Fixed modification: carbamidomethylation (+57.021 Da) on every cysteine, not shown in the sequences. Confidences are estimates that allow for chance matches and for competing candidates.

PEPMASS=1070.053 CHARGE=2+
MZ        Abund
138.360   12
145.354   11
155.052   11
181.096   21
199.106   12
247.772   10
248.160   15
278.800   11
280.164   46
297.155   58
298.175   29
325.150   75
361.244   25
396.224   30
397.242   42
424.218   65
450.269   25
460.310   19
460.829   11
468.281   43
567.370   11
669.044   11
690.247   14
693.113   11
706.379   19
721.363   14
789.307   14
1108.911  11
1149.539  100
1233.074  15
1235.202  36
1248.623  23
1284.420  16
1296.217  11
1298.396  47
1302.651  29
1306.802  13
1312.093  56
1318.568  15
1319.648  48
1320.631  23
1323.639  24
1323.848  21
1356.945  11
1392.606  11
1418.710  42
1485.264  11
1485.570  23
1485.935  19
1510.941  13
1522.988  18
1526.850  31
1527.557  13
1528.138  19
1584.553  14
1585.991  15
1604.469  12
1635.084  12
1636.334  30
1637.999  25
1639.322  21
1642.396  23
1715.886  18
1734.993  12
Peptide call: (-17.03)-QNVVPTVVAVGGDVDMDVLTK, secure
PTMs: cyclisation to pyroglutamate on the N-terminus | Formula: C93H155N23O32S | Monoisotopic mass: 2138.0929 Da | Matched intensity: 44% | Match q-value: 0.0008
Peaks accounted for: 1149.539 y11; 325.150 b3; 424.218 b4; 297.155 a3; 1319.648 y13; 280.164 int(VPT-H2O); 468.281 int(PTVVA); 397.242 int(VVPT); 1418.710 y14; 396.224 a4; 298.175 int(VPT); 361.244 y3; 460.310 y4; 706.379 y6; 1715.886 y17; 248.160 y2

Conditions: The peptides result from digestion with trypsin. Measurements were performed with LTQ Orbitrap Velos as the instrument.